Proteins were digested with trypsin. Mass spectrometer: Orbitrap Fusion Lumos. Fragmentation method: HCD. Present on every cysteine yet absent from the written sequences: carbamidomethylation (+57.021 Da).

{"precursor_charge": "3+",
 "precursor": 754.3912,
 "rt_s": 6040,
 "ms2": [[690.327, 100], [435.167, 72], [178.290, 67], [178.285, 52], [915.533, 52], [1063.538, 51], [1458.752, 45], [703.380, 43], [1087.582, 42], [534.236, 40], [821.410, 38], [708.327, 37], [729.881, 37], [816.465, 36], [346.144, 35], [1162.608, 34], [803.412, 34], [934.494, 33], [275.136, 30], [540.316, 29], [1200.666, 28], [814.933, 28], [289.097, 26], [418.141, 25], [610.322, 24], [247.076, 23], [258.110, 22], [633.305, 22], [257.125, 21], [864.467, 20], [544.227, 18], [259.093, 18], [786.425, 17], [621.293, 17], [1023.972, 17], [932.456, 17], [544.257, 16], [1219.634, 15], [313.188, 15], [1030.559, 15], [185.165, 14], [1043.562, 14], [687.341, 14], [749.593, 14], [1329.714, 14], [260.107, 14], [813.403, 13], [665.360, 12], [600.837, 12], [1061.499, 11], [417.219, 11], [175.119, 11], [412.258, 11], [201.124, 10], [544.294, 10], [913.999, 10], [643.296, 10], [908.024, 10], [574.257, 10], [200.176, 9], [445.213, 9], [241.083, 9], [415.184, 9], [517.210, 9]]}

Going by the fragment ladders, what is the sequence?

Neutral precursor mass: 2260.152 Da, from m/z 754.3912 at charge 3+.

y ladder (C-terminus first), start = water + proton (19.018):
y2 275.136: +256.118 = tentatively Q + Q
y3 435.167: +160.031 = C(+57.02)
y4 534.236: +99.069 = V
y5 633.305: +99.069 = V
y6 690.327: +57.022 = G
y7 803.412: +113.085 = L/I
y8 932.456: +129.044 = E
y9 1061.499: +129.043 = E
Gap from the last y ion to MH+: 1199.66 = a gap, left open

b ladder, starting at 1.007 for a proton, read from the N-terminus:
b? 313.188: +312.181 = a gap, left open
b? 412.258: +99.070 = V
b? 540.316: +128.058 = Q
b? 703.380: +163.064 = Y
b? 816.465: +113.085 = L/I
b? 915.533: +99.068 = V
b? 1030.559: +115.026 = D
b? 1087.582: +57.023 = G
b? 1200.666: +113.084 = L/I
b? 1329.714: +129.048 = E
b? 1458.752: +129.038 = E

What the steps support is (312.181 Da)VQYLVDGLEELGVVC(256.118 Da); they leave the rest open. Each L may be isoleucine.

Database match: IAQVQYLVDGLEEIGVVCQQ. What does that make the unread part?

312.181: IAQ, 312.180 by calculation
256.118: QQ, 256.117 by calculation
The peptide's calculated mass is 2260.141 Da.

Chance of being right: 0.99
Fragment ions: EE-H2O internal (241.083), y2-H2O (257.125), y2-NH3 (258.110), EE internal (259.093), VC internal (260.107), y2 (275.136), CQ internal (289.097), b3 (313.188), b4 (412.258), DGLE internal (415.184), y3-NH3 (418.141), y3 (435.167), y4-NH3 (517.210), y4 (534.236), b5 (540.316), y5 (633.305), y6 (690.327), b6 (703.380), y7 (803.412), b7 (816.465), b8 (915.533), y8 (932.456), b9 (1030.559), y9 (1061.499), b10 (1087.582), b11 (1200.666), b12 (1329.714), b13 (1458.752)